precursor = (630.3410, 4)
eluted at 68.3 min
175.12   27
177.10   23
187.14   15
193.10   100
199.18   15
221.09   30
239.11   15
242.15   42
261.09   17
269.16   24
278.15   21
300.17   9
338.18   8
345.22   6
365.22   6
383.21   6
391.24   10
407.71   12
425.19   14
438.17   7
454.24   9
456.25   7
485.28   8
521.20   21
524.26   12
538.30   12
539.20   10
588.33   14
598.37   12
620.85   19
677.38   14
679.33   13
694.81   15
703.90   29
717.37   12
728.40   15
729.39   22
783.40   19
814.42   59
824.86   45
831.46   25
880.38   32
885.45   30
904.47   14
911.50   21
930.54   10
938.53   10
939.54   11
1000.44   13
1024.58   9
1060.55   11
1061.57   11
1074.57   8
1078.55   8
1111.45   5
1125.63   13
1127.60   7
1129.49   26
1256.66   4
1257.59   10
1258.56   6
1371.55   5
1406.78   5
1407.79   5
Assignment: GYIWTHVGPTPAITIKETVANHL
How sure: fairly confident, 90%
Modified residues: none
Molecular formula: C117H180N30O32
Share of listed intensity explained: 31%
Backbone bonds with an ion: 10 of 22
Organism: Mus musculus
Stretches of unproven order: G1-Y2, I3-V7, G8-T10, P11-I13, E17-V19, H22-L23
Labelled peaks: [(269.16, "y2"), (383.21, "y3"), (454.24, "y4"), (783.40, "y7"), (911.50, "y8"), (456.25, "y8(2+)"), (1024.58, "y9"), (1125.63, "y10"), (1406.78, "y13"), (703.90, "y13(2+)"), (831.46, "y16(2+)"), (221.09, "b2"), (193.10, "a2"), (338.18, "internal THV"), (425.19, "internal WTH"), (524.26, "internal WTHV"), (1407.79, "y13+i")]

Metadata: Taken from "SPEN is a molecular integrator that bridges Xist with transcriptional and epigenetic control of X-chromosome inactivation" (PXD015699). Sampled organism(s): Mus musculus. The sample: material: nuclear extract; extract: GFP-trap immunoprecipitate. The sample was digested using trypsin. Spectra were recorded on Q Exactive HF-X using HCD fragmentation.